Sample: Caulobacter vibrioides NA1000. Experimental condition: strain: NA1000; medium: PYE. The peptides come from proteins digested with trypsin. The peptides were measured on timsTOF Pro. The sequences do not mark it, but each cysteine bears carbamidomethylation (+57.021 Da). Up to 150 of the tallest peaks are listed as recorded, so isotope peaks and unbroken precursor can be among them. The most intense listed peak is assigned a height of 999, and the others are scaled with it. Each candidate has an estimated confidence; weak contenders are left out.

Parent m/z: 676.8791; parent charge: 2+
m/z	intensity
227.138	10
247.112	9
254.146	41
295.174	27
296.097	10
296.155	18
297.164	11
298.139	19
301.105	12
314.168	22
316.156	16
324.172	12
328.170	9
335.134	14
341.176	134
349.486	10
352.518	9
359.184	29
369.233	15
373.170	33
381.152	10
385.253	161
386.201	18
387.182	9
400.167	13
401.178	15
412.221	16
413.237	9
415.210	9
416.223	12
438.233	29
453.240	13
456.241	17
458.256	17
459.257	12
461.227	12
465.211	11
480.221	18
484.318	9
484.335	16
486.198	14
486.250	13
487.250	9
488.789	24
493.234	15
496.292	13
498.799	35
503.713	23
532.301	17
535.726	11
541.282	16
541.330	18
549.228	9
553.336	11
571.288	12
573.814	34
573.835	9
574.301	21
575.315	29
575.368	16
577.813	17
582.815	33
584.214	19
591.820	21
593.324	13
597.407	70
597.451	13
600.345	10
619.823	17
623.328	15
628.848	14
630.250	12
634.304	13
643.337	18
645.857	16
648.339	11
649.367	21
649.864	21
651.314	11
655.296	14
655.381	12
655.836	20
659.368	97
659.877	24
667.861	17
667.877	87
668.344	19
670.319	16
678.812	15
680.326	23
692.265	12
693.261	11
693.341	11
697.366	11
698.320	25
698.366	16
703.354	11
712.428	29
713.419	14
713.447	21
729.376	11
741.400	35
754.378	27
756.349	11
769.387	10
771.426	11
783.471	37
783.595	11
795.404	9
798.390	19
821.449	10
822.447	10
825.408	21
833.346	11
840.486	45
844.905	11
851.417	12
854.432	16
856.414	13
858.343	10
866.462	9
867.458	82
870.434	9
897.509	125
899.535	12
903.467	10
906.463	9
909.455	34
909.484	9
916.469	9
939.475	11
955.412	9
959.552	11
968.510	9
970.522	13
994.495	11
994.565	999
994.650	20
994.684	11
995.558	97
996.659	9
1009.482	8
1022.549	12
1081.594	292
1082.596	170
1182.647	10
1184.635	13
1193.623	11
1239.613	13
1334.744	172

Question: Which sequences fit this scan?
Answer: {"GLTSPGGADLVPLR": "secure, 99%"}

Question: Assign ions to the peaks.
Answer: y3 385.253 | y4 484.318 | y5 597.407 | y6 712.428 | y7 783.471 | y8 840.486 | y9 897.509 | y10 994.565 | y11 1081.594 | y12 1182.647 | y12++ 591.820 | b4 359.184 | b5 456.241 | b9 756.349 | b11 968.510 | y11-H2O++ 532.301 | y12-H2O++ 582.815 | b3-H2O 254.146 | b4-H2O 341.176 | b5-H2O 438.233 | b10-H2O 851.417 | precursor-H2O++ 667.877 | y11 M+1 1082.596